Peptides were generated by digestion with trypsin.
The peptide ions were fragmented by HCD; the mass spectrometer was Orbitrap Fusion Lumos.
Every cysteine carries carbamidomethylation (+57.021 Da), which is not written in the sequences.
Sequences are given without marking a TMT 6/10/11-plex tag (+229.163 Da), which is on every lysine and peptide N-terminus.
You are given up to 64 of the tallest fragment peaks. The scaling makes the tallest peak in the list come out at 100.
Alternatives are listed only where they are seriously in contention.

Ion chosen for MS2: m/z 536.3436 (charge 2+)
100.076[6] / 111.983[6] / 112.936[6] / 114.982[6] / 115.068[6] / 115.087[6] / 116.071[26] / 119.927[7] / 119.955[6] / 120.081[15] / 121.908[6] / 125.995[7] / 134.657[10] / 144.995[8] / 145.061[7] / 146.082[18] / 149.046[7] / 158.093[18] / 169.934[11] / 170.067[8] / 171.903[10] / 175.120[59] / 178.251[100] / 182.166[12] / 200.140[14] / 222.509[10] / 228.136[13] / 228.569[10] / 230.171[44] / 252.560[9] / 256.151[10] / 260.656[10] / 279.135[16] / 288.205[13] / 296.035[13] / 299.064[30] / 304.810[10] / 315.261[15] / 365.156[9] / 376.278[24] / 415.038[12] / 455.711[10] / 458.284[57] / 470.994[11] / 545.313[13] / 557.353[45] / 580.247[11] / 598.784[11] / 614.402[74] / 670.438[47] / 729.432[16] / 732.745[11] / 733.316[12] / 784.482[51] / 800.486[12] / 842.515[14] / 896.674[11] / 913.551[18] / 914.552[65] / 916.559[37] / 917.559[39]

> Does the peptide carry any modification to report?
Negative.

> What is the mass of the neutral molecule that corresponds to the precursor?
In daltons, 1070.673, from (m/z − 1.00728) × 2.

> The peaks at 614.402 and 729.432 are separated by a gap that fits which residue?
A gap of 115.030 fits aspartate (D), residue mass 115.027.

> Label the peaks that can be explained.
158.093 y1-NH3, 175.120 y1, 230.171 tag ion, 288.205 y2, 315.261 a1, 458.284 b2, 557.353 b3, 614.402 y5, 670.438 b4, 729.432 y6, 784.482 b5

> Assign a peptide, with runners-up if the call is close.
IDVLNIR (prob. 95%)

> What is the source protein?
Pyruvate phosphate dikinase PEP/pyruvate-binding (Dhaf_1046, B8FZN2), residues 551 to 557.